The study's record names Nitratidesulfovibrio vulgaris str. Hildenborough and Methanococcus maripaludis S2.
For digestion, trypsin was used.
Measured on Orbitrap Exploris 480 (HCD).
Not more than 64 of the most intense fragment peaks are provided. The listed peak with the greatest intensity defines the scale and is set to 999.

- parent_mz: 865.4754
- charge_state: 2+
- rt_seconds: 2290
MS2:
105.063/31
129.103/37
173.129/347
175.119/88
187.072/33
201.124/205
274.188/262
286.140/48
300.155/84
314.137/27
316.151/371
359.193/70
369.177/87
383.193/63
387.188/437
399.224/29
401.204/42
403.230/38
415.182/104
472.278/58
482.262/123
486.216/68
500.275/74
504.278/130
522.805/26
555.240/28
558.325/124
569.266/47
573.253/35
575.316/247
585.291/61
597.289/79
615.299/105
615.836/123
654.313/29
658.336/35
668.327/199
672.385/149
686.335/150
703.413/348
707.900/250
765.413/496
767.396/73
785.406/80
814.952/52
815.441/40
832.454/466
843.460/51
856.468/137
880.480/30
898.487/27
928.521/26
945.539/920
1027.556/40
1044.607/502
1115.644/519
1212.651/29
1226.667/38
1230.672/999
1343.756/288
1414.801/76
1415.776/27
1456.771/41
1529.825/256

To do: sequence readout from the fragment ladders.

For the precursor at m/z 865.4754 in charge state 2+, the neutral mass is 1728.936 Da.

Here is the y series, read from the C-terminus and starting from water plus a proton (19.018):
y1 175.119: +156.101 = R
y2 274.188: +99.069 = V
y3 403.230: +129.042 = E
y4 504.278: +101.048 = T
y5 575.316: +71.038 = A
y6 703.413: +128.097 = K
y7 832.454: +129.041 = E
y8 945.539: +113.085 = L/I
y9 1044.607: +99.068 = V
y10 1115.644: +71.037 = A
y11 1230.672: +115.028 = D
y12 1343.756: +113.084 = L/I
y13 1414.801: +71.045 = A
y14 1529.825: +115.024 = D
Delta mass, final y ion to intact peptide (MH+): 200.12 = perhaps L/I + S, or T + V (order unknown)

Reading from the N-terminal end, the b series starts at a proton (1.007):
b2 201.124: +200.117 = perhaps L/I + S, or T + V (order unknown)
b3 316.151: +115.027 = D
b4 387.188: +71.037 = A
b5 500.275: +113.087 = L/I
b6 615.299: +115.024 = D
b7 686.335: +71.036 = A
b8 785.406: +99.071 = V
b9 898.487: +113.081 = L/I
b ion 1226.667: +328.180 = an unread stretch

Reading, N- to C-terminus: <200.117>DALDAVLEKATEVR (unresolved stretches are given as masses). L = Leu or Ile.

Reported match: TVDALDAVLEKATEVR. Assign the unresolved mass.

TV accounts for the 200.117 gap (calc. 200.116).
The whole peptide comes to 1728.926 Da, against 1728.936 measured.

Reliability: near certain, 99%
Labelled peaks: 173.129 is a2 | 175.119 is y1 | 187.072 is internal DA | 201.124 is b2 | 274.188 is y2 | 286.140 is internal VDA | 300.155 is internal DAL | 316.151 is b3 | 359.193 is a4 | 369.177 is b4-H2O | 387.188 is b4 | 399.224 is internal VDAL | 401.204 is internal ATEV | 403.230 is y3 | 415.182 is internal DALD | 472.278 is a5 | 482.262 is b5-H2O | 500.275 is b5 | 504.278 is y4 | 522.805 is y9^2+ | 558.325 is y10^2+ | 575.316 is y5 | 597.289 is b6-H2O | 615.299 is b6 | 615.836 is y11^2+ | 668.327 is b7-H2O | 672.385 is y12^2+ | 686.335 is b7 | 703.413 is y6 | 707.900 is y13^2+ | 765.413 is y14^2+ | 767.396 is b8-H2O | 785.406 is b8 | 814.952 is y15^2+ | 832.454 is y7 | 856.468 is parent-H2O^2+ | 880.480 is b9-H2O | 898.487 is b9 | 928.521 is y8-NH3 | 945.539 is y8 | 1044.607 is y9 | 1115.644 is y10 | 1212.651 is y11-H2O | 1226.667 is b12 | 1230.672 is y11 | 1343.756 is y12 | 1414.801 is y13 | 1529.825 is y14